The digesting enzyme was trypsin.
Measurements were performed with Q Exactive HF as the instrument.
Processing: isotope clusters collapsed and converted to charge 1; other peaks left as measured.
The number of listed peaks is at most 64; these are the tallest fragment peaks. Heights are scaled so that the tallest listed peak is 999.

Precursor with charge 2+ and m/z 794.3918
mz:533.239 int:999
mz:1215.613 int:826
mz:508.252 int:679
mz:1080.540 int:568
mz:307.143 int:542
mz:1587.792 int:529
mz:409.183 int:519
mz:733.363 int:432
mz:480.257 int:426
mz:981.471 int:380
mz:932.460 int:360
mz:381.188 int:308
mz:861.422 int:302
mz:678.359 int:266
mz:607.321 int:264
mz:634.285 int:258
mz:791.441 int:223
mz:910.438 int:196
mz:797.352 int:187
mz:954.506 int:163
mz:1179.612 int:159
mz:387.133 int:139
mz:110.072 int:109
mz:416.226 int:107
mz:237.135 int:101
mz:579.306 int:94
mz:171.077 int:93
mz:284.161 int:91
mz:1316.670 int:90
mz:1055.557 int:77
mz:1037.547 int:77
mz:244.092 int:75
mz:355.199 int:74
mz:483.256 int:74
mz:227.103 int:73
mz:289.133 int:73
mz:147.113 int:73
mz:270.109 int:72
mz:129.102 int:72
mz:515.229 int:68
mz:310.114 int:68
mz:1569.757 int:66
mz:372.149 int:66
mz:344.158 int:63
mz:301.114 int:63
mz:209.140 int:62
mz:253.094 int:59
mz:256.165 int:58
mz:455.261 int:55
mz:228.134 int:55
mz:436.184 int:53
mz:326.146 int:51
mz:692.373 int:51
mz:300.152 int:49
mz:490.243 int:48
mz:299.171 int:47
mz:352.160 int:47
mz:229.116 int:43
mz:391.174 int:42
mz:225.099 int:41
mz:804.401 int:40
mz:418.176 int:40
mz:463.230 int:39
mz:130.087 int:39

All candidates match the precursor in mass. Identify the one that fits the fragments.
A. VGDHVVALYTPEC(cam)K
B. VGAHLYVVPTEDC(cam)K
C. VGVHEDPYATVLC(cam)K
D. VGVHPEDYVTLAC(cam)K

Answer: A

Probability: 99%
Peak labels:
y4: 533.239
b5: 508.252
y9: 1080.540
y2: 307.143
precursor: 1587.792
b4: 409.183
a5: 480.257
y8: 981.471
a4: 381.188
b7: 678.359
b6: 607.321
y5: 634.285
b8: 791.441
y7: 910.438
y6: 797.352
b9: 954.506
y10: 1179.612
internal PEC(cam): 387.133
Imm-H: 110.072
internal HV: 237.135
y11: 1316.670
b10: 1055.557
b10-H2O: 1037.547
internal PE: 227.103
y2-H2O: 289.133
y1: 147.113
a2: 129.102
y4-H2O: 515.229
internal GDH: 310.114
internal HV-CO: 209.140
internal DH: 253.094
y3: 436.184
b5-H2O: 490.243
internal DHV: 352.160
b4-H2O: 391.174
internal DH-CO: 225.099
y3-H2O: 418.176
y1-NH3: 130.087